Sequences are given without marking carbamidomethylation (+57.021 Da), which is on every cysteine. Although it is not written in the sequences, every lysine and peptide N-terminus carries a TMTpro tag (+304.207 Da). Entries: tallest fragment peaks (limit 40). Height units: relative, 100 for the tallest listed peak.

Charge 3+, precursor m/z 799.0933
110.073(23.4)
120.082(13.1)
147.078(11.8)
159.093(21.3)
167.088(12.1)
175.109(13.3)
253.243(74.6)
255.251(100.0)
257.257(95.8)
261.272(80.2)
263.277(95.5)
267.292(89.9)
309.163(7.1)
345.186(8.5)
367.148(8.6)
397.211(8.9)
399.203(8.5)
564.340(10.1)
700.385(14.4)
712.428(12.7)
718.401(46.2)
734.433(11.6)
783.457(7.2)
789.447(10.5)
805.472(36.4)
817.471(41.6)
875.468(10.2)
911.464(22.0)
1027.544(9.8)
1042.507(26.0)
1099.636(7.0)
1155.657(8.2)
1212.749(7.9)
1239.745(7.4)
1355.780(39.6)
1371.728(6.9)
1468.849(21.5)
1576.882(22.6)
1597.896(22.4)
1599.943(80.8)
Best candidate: STTTTDMIAEVGTAFNK
ID confidence: good, 90%
Not ruled out: none
Elemental formula: C91[13C]14H173N21[15N]4O35S
Theoretical neutral mass: 2394.2598 Da
Intensity explained: 7%
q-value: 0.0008
Observed mass: 2394.258 Da
Order taken from the database: S1-D6, I8-T13, F15-K17
Labelled peaks: 712.428 -> y3, 783.457 -> y4, 911.464 -> b6, 1042.507 -> b7, 120.082 -> immonium F

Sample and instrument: Biological source: Cricetulus griseus. Sample details: run type: fraction series; strain: CHO-K1 GS; material: cells; extract: tryptic peptides, high pH reversed-phase fraction; fraction: fraction 3. Proteolytic enzyme: trypsin. The instrument in this experiment was timsTOF Pro.